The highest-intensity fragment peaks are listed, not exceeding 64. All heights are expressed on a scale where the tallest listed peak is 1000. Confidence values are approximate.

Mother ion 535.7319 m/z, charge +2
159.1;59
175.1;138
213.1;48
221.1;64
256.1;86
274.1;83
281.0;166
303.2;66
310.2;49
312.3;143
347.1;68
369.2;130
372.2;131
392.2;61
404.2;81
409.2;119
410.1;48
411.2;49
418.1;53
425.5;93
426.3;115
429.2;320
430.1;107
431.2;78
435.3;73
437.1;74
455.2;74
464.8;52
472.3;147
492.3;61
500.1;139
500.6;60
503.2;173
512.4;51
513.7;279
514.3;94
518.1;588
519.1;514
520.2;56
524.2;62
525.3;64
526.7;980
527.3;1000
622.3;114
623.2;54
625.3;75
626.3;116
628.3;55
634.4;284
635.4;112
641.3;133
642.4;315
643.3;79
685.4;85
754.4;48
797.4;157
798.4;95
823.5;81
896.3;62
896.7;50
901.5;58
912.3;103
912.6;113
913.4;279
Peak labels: 347.1 -> y3 +AEK | 418.1 -> y4 +A | 634.4 -> y6 +DT | 797.4 -> y7 +Y | 912.6 -> y8 +D | 159.1 -> b2 +AS | 274.1 -> b3 +D | 437.1 -> b4 +Y | 256.1 -> b3-H2O | 409.2 -> a4 | 524.2 -> a5 | 625.3 -> a6 | 526.7 -> prec-H2O++ | 798.4 -> y7 M+1
Best match: ASDYDTAAEK
Conf.: very high, 99%
PTMs: none; Calculated monoisotopic mass: 1069.4564 Da; Explained intensity: 25%; Backbone bonds with an ion: 5 of 9; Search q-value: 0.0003; Source protein: KIF-binding protein (AB1Y20_009454, A0AB34K467)

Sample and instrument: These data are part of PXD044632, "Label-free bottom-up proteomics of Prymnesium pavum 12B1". This one is from Prymnesium parvum. Sample details: strain: 12B1; material: lyophilized cell pellet; extract: tryptic peptides (urea/SDS lysate). The proteins had been digested by trypsin. Setup: Orbitrap Fusion, CID. Fragments were measured at unit resolution, so match them within 0.5 m/z.